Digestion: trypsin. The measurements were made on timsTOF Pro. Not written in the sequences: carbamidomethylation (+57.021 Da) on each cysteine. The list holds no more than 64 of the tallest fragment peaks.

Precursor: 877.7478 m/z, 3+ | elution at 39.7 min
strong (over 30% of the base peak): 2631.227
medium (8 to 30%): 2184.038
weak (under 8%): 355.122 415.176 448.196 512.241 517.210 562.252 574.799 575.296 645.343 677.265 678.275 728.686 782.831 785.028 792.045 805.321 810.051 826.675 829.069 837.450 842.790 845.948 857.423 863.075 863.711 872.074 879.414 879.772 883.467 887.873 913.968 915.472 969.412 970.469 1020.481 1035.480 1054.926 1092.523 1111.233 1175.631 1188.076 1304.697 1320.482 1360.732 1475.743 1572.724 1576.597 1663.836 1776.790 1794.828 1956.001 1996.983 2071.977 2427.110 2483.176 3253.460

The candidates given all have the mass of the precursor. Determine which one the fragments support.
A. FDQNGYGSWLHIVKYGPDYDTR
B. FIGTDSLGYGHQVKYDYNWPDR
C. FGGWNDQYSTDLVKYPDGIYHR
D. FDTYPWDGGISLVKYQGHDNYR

C, sequence FGGWNDQYSTDLVKYPDGIYHR. Matched b and y ions by option: 0 for A, 0 for B, 16 for C and 0 for D.

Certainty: very strong, 99%
Interpreted peaks:
- 448.196: b4
- 562.252: b5
- 574.799: y9^2+
- 645.343: y5
- 677.265: b6
- 805.321: b7
- 857.423: y7
- 872.074: precursor-NH3^3+
- 913.968: y15^2+
- 1020.481: y8
- 1035.480: y17^2+
- 1092.523: y18^2+
- 1360.732: y11
- 1475.743: y12
- 1663.836: y14
- 2184.038: y18
- 2427.110: y20
- 2631.227: precursor